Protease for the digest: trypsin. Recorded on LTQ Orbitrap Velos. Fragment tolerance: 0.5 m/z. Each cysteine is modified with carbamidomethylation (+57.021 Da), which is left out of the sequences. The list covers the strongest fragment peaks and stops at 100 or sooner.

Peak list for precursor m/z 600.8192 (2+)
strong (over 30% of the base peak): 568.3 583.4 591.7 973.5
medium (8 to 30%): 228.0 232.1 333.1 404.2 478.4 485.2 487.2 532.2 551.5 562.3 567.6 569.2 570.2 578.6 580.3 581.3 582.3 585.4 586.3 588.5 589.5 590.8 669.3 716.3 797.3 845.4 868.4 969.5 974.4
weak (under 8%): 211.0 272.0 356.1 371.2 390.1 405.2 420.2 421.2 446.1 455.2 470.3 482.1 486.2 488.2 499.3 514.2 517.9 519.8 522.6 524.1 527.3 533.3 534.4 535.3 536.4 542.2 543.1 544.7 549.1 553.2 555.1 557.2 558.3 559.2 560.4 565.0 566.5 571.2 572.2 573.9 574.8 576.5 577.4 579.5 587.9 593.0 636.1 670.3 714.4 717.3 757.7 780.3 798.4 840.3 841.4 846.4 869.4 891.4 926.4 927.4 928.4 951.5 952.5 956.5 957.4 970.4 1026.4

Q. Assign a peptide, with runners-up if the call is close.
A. {"VQQELAQATGR": "99%"}

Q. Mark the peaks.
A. 211.0 b2-17, 228.0 b2, 232.1 y2, 333.1 y3, 356.1 b3, 404.2 y4, 405.2 y4+i, 485.2 b4, 486.2 b4+i, 487.2 y9^2, 514.2 y5-18, 532.2 y5, 533.3 y5+i, 551.5 y10^2, 580.3 b5-18, 591.7 p-18^2, 669.3 b6, 670.3 b6+i, 716.3 y7, 717.3 y7+i, 780.3 b7-17, 797.3 b7, 798.4 b7+i, 845.4 y8, 846.4 y8+i, 868.4 b8, 869.4 b8+i, 951.5 b9-18, 969.5 b9, 970.4 b9+i, 973.5 y9, 974.4 y9+i, 1026.4 b10

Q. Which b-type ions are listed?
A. b2, b3, b4, b6, b7, b8, b9 and b10.

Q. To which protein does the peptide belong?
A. ABC transporter substrate-binding protein (FLM02_07500, A0A544H8A8), residues 81 to 91 (not unique: other genes encoding it, 6).

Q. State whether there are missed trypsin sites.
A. No.